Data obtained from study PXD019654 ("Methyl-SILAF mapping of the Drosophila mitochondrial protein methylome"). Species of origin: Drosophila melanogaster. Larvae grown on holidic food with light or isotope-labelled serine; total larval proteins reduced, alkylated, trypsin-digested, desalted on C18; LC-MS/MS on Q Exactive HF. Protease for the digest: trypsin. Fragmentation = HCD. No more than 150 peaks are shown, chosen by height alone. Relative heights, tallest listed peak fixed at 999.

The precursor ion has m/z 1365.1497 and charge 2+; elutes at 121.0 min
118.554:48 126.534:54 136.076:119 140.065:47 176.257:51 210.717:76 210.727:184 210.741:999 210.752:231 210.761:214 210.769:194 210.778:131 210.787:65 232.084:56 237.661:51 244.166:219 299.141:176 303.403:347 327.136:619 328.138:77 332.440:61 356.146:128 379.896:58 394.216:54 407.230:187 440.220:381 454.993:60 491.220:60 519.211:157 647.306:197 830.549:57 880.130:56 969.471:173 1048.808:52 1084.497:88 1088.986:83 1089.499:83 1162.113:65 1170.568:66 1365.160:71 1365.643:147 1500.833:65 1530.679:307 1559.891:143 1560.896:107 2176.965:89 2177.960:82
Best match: YYLLPEEYKPYADDGLGYGDYPK (prob. 0.90)
Matched intensity: 44%; Bonds covered: 8 of 22; Order not fixed by the main ion series: P5-K9, P10-D13, G15-D20, P22-K23
Explained peaks: 327.136: b2, 440.220: b3, 1530.679: y14, 244.166: y2, 647.306: internal PEEYK, 407.230: y3, 299.141: a2, 969.471: y9, 519.211: internal PEEY, 356.146: internal PEE, 136.076: imm. Y, 2176.965: y19, 1084.497: y10, 1088.986: y19++, 2177.960: y19 M+1, 328.138: b2 M+1